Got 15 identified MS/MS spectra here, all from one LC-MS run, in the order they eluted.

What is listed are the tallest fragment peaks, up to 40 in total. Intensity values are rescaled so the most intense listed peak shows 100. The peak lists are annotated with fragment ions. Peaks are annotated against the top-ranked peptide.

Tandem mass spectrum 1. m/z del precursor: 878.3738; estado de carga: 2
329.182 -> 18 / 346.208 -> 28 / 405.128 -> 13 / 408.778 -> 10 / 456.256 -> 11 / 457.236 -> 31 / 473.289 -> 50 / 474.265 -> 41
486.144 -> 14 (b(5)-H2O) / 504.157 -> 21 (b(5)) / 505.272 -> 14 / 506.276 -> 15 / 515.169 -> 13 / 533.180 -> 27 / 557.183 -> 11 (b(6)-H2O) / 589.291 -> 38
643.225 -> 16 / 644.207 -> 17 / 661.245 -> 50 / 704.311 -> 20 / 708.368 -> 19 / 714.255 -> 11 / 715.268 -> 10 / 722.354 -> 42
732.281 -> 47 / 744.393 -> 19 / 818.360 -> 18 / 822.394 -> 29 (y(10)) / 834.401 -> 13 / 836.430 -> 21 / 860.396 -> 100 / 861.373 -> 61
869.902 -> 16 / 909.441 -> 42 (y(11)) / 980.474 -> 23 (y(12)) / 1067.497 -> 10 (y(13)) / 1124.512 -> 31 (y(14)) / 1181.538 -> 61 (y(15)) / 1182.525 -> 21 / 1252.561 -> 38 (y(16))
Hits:
1. DSDDAAGGSASGGSASGASTK [90%]
Calculated mass: 1754.7191 Da
Error: +7.9 ppm
Bonds covered: 7 of 20
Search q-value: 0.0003
Order taken from the database: D1-A5, G12-K21

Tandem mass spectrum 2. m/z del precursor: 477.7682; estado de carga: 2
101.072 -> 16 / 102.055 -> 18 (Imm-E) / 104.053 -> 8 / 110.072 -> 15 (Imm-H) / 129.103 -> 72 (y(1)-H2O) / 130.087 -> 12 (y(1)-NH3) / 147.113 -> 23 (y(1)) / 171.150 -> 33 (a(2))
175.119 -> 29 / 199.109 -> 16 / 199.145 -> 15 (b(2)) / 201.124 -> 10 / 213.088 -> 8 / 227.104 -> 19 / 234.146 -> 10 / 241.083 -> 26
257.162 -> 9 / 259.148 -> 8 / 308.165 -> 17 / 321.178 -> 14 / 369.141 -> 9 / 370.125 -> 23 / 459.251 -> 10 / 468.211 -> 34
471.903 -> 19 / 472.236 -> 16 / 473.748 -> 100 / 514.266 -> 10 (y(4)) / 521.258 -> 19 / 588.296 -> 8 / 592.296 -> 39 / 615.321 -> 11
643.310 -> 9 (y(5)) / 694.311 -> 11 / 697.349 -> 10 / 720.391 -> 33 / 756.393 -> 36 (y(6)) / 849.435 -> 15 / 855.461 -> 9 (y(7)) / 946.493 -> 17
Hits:
1. VVLEHTEK [99%]
Calculated mass: 953.5182 Da
Error: +3.8 ppm
Bonds covered: 5 of 7
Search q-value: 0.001
Order taken from the database: H5-E7
Further peaks fit a co-eluting peptide: QEEVPEKAAESSK, 3+, precursor 477.90. Ions: y(2) 234.146; y(3) 321.178; y(5) 521.258; y(6) 592.296; y(7) 720.391; y(8) 849.435; y(9) 946.493

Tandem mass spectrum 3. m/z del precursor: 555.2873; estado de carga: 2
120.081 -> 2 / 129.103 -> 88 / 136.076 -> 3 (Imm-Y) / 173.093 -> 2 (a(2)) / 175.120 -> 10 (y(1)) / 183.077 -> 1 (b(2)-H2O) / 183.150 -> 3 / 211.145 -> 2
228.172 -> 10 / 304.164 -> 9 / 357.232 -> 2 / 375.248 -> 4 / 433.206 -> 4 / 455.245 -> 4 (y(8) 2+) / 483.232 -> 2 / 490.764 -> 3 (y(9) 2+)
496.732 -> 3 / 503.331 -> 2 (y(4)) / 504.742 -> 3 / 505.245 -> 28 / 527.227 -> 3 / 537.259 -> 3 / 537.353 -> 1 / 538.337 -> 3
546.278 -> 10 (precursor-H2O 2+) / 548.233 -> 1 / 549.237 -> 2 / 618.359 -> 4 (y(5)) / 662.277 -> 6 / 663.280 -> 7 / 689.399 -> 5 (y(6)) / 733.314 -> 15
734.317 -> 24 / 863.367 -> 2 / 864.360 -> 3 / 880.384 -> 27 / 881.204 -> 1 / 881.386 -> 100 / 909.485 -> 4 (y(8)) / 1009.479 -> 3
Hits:
1. EAGYADKSIR [90%]
Calculated mass: 1108.5513 Da
Error: +7.9 ppm
Bonds covered: 6 of 9
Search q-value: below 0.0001
Order taken from the database: G3-Y4, K7-I9

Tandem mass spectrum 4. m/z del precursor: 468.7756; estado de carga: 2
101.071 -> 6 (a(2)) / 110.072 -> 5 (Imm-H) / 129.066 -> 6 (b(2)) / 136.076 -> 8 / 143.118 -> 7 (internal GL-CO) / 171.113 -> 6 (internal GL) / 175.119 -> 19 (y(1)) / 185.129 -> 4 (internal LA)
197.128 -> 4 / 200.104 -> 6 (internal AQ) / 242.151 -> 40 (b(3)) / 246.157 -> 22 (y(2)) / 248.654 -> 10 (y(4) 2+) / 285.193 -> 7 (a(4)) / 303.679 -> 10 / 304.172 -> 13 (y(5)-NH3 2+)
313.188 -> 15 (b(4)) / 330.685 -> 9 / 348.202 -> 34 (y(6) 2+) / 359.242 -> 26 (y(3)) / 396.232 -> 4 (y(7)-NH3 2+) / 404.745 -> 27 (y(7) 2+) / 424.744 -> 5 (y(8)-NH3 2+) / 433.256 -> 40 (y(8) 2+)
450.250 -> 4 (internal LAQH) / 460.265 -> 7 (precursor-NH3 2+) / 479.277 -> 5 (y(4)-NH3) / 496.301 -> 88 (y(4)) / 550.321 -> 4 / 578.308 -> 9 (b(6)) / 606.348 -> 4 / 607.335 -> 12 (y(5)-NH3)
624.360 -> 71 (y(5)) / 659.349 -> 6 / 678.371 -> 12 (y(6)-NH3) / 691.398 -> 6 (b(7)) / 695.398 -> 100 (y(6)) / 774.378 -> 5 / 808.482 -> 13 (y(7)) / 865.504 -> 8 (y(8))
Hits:
1. AGLAQHIAR [99%]
Calculated mass: 935.5301 Da
Error: +7.0 ppm
Bonds covered: 8 of 8
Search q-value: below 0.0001
Order taken from the database: none

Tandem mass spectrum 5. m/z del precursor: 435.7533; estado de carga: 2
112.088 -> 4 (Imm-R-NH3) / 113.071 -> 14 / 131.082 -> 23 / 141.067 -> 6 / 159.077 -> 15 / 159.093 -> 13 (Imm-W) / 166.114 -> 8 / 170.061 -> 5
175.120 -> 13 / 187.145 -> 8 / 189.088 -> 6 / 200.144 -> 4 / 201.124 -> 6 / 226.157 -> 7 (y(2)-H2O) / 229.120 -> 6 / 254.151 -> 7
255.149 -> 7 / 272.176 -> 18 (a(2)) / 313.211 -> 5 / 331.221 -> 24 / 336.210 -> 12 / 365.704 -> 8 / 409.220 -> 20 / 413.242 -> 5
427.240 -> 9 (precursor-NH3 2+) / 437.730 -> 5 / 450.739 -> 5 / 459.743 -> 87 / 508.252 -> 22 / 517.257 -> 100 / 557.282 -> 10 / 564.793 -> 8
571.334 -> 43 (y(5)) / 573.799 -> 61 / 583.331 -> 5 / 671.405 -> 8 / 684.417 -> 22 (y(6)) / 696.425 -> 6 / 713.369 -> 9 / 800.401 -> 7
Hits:
1. WLGNRPK [90%]
Calculated mass: 869.4872 Da
Error: +5.6 ppm
Bonds covered: 2 of 6
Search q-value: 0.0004
Order taken from the database: G3-K7

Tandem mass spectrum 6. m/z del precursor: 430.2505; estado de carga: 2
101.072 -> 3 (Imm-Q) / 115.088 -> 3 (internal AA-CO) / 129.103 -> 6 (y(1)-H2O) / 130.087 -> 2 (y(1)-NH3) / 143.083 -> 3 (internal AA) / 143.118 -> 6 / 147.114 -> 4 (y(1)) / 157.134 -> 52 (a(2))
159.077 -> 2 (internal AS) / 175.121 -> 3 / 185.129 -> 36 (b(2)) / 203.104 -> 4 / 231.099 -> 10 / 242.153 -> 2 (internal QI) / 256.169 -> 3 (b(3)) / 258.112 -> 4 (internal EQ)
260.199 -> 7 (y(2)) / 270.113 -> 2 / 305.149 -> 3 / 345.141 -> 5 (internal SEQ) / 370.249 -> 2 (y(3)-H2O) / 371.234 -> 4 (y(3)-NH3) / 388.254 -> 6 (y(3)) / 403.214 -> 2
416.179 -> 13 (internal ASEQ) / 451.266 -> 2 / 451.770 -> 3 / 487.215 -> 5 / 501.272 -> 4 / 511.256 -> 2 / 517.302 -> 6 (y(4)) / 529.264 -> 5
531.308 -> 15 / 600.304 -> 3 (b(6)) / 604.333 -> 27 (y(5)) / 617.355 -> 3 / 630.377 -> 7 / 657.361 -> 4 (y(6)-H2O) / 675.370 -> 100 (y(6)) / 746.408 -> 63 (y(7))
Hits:
1. LAASEQIK [99%]
Calculated mass: 858.4811 Da
Error: +6.2 ppm
Bonds covered: 7 of 7
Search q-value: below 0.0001
Order taken from the database: none

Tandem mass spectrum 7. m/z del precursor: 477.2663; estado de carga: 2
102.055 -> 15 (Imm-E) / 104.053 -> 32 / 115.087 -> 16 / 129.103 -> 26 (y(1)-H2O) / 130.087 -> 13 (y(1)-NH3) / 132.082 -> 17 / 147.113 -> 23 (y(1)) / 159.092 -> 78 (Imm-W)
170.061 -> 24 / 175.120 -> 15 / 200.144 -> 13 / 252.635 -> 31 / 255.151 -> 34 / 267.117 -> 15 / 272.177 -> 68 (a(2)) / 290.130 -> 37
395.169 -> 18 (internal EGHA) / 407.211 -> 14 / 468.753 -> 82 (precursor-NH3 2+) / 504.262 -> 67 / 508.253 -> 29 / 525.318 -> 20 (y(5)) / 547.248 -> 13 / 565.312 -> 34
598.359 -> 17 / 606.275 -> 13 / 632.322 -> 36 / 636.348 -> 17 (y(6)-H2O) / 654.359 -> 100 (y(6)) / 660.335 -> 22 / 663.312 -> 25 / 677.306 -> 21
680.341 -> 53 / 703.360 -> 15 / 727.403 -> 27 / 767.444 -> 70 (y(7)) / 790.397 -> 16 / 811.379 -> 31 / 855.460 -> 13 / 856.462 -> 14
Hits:
1. WLEGHALK [99%]
Calculated mass: 952.5131 Da
Error: +5.2 ppm
Bonds covered: 4 of 7
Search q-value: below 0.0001
Order taken from the database: G4-L7
Further peaks fit a co-eluting peptide: KGEVLAEAGAPMTR, 3+, precursor 477.26. Ions: y(1) 175.120; y(4) 504.262; b(6) 598.359; y(6) 632.322; y(7) 703.360; b(7) 727.403; b(9) 855.460

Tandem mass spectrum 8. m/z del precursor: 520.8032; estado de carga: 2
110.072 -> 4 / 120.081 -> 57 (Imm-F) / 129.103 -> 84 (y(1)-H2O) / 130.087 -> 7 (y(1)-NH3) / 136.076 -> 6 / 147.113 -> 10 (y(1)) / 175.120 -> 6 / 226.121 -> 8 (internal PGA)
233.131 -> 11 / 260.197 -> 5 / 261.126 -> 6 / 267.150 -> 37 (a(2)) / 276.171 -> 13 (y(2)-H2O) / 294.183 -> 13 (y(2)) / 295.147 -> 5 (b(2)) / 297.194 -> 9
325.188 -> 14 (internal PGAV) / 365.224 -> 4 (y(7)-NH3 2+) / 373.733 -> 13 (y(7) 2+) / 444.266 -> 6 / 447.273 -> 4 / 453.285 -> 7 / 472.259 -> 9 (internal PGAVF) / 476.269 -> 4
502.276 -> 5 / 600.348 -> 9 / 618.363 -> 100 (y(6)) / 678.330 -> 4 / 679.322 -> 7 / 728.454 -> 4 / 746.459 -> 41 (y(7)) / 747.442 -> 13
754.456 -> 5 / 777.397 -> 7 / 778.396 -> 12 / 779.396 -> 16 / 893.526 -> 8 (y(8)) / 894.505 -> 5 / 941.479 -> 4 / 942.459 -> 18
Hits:
1. FFKPGAVFK [99%]
Calculated mass: 1039.5855 Da
Error: +6.1 ppm
Bonds covered: 5 of 8
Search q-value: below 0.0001
Order taken from the database: P4-V7

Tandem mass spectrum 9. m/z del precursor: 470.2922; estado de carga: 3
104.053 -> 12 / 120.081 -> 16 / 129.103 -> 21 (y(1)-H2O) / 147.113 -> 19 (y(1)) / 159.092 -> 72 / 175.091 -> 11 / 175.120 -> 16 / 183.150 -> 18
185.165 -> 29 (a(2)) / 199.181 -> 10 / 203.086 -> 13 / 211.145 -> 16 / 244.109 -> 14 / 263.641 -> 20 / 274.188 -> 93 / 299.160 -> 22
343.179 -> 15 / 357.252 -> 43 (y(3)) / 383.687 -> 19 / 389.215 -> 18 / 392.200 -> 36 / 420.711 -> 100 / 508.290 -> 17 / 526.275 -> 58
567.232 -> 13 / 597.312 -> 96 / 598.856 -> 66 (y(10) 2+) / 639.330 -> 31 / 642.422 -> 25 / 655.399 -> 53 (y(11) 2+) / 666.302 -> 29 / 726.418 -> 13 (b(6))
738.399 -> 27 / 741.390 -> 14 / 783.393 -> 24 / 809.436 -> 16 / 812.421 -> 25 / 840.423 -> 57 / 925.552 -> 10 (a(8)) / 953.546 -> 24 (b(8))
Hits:
1. VLLREDLNVPLK [99%]
Calculated mass: 1407.8449 Da
Error: +7.0 ppm
Bonds covered: 6 of 11
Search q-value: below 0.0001
Order taken from the database: L3-D6, L7-N8, P10-L11

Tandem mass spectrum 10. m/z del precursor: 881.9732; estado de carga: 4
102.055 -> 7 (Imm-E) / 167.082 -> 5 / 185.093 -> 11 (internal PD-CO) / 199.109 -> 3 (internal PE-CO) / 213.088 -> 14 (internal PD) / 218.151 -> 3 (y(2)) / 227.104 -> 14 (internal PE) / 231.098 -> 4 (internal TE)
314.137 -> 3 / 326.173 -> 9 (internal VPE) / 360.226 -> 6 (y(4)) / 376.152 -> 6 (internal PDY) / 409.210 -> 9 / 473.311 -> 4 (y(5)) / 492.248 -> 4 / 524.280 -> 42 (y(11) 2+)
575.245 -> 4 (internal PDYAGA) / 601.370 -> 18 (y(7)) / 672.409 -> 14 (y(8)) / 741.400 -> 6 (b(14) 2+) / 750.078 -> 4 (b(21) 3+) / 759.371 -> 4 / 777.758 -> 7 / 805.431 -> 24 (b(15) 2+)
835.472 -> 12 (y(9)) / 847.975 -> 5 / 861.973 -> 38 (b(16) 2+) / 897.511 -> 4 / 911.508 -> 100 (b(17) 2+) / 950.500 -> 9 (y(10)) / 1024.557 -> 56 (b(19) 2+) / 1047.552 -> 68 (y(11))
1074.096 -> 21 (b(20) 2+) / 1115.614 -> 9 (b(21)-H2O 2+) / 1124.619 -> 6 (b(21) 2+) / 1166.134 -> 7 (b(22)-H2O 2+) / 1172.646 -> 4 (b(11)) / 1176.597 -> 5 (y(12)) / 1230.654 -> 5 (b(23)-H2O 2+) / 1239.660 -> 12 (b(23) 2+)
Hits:
1. AVFVVDRNGTITHAQIVPEVTTEPDYAGAIAAAK [99%]
Calculated mass: 3523.8311 Da
Error: +9.2 ppm
Bonds covered: 17 of 33
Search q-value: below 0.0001
Order taken from the database: A1-I11, T12-A14, P18-E19, G28-A29, A33-K34

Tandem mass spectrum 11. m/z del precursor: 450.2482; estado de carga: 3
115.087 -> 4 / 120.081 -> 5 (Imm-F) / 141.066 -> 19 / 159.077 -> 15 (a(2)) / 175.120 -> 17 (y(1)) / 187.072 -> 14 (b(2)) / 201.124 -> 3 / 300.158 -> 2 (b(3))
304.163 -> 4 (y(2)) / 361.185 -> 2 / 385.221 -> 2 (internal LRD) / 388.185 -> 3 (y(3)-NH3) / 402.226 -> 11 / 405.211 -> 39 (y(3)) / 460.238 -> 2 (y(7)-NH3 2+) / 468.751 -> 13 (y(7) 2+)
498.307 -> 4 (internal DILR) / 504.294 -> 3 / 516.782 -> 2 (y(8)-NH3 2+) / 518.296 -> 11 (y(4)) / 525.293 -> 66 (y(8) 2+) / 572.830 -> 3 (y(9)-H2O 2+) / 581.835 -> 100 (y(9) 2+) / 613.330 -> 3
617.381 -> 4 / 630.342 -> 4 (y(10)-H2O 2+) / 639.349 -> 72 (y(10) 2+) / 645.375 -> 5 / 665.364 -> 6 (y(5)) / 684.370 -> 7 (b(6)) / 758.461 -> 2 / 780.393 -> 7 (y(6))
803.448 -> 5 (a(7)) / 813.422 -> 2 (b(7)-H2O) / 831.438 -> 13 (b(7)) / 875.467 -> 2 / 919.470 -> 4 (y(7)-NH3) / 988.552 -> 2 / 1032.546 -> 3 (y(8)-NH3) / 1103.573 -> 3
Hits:
1. ADILRDFITER [99%]
Calculated mass: 1347.7147 Da
Error: +6.0 ppm
Bonds covered: 10 of 10
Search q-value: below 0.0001
Order taken from the database: none

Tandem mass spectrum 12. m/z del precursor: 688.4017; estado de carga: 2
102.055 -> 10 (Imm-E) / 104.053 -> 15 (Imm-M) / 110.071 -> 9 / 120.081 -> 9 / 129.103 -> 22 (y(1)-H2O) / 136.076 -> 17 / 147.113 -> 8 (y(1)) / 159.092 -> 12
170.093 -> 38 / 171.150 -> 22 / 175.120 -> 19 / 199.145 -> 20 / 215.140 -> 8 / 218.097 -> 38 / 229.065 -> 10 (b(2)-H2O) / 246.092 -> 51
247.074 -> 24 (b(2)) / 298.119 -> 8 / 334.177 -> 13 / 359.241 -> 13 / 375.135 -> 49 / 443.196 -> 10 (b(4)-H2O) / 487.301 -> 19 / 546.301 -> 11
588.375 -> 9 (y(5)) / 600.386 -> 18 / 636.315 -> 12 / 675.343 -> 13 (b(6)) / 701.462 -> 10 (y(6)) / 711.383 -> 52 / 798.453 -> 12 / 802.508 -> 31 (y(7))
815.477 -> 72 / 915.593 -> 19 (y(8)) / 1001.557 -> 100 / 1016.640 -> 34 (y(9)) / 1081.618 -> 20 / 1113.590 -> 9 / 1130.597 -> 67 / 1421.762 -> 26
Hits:
1. MDITLTLAELKK [99%]
Calculated mass: 1374.7792 Da
Error: +7.0 ppm
Bonds covered: 7 of 11
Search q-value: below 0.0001
Order taken from the database: M1-D2, A8-K11

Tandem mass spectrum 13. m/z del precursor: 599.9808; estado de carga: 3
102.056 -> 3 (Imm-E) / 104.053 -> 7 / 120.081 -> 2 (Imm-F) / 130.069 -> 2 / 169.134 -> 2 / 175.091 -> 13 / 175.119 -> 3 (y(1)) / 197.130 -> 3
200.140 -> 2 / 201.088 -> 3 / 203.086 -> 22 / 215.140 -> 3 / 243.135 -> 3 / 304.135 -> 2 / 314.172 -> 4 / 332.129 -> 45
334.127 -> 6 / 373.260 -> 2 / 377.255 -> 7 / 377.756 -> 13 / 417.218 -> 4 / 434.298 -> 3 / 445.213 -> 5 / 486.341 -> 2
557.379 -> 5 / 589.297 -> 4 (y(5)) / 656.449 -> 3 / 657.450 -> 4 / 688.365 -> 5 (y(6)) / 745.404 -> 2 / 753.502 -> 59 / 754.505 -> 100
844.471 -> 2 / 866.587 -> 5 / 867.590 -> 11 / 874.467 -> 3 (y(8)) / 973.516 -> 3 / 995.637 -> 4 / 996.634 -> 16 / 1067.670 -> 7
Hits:
1. QTYREFVSVVDDLAR [90%]
Calculated mass: 1796.9057 Da
Error: +8.3 ppm
Bonds covered: 4 of 14
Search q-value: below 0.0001
Order taken from the database: Q1-V7, S8-V9, D11-A14

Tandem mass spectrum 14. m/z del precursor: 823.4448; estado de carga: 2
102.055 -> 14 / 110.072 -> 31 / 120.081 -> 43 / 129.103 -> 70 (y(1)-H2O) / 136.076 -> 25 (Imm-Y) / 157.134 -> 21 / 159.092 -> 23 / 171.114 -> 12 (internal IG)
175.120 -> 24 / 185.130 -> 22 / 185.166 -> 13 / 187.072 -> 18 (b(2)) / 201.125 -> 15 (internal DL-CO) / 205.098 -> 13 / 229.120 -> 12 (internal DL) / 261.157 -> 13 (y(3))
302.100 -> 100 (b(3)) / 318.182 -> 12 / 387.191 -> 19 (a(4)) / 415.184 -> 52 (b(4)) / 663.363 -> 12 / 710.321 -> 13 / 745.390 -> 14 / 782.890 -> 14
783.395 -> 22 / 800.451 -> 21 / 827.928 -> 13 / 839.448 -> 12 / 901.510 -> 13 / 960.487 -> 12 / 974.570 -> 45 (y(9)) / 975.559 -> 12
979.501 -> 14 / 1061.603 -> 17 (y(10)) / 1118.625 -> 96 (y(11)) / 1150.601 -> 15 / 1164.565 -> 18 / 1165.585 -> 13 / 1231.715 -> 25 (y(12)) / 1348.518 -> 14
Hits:
1. DADLIGSPYQLVLGGK [90%]
Calculated mass: 1644.8723 Da
Error: +1.7 ppm
Bonds covered: 7 of 15
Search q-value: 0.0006
Order taken from the database: D1-A2, P8-L13, G14-K16

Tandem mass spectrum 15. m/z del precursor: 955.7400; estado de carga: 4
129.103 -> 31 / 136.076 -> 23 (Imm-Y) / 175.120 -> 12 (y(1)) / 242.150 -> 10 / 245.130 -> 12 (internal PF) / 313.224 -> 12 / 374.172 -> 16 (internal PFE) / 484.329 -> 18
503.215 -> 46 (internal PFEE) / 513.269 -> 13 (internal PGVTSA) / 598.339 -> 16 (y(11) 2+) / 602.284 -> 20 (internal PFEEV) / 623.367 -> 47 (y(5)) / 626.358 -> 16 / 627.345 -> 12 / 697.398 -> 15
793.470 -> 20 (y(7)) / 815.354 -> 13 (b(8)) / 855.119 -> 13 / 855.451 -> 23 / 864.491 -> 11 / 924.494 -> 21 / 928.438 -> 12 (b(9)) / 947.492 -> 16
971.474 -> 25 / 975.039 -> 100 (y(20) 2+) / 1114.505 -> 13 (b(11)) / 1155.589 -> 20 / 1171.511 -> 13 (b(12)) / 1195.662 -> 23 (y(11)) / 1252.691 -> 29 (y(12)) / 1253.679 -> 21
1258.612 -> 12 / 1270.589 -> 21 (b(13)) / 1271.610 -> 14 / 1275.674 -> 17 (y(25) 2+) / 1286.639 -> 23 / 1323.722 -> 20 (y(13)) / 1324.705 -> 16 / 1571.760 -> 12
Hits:
1. GGEEAEELLDAGVPFEEVPGVTSAIAGPAYAGIPLTHR [90%]
Calculated mass: 3818.9003 Da
Error: +8.0 ppm
Bonds covered: 12 of 37
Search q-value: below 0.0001
Order taken from the database: G1-L8, D10-A11, P14-V18, P19-I25, P28-A31, G32-I33, P34-H37
Further peaks fit a co-eluting peptide: IAGVADVMALGM(+15.99)DMFKVK, 2+, precursor 956.50. Ions: b(3) 242.150; b(7) 626.358; y(8) 971.474; y(10) 1155.589; y(11) 1286.639

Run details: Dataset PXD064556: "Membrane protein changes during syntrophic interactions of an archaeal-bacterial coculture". Species in the dataset: Nitratidesulfovibrio vulgaris str. Hildenborough and Methanococcus maripaludis S2. Recorded for this sample: material: whole cells; medium: CCMA medium, anaerobic, 37 °C; time: stationary phase. Proteolytic enzyme: trypsin. Run on Orbitrap Exploris 480, fragmented with HCD.